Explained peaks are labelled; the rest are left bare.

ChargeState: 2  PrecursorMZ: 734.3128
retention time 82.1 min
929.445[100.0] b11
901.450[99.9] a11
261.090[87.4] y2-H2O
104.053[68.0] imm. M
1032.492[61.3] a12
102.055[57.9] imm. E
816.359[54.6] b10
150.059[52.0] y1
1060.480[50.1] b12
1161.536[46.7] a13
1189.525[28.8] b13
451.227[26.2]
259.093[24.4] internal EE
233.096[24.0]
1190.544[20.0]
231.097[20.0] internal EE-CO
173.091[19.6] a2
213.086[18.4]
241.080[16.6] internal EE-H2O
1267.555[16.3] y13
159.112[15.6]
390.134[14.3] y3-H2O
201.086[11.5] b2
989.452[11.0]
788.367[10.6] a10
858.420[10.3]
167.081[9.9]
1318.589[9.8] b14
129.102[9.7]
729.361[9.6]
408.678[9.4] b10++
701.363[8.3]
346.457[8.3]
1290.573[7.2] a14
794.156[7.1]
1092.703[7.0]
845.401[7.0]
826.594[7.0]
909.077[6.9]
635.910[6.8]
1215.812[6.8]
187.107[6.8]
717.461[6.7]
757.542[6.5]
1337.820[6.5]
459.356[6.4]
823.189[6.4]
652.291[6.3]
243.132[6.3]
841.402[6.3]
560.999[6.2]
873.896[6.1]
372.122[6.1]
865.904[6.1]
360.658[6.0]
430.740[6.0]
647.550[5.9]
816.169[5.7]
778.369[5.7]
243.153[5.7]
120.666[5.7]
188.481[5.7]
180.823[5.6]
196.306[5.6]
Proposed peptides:
#1 AESGRSGGGGLMEEM 0.90
Mods: none
Share of listed intensity explained: 71%
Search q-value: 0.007
Protein match: Vasodilator-stimulated phosphoprotein (VASP, P50552)
Organism: Homo sapiens

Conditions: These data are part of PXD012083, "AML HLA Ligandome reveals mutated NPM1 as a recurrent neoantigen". Source organism: Homo sapiens. The sample: material: peripheral blood mononuclear cells; clinical group: acute myeloid leukemia; extract: HLA-bound peptides (immunoprecipitation). Measurement was carried out with no protease digestion. Fragmentation: HCD.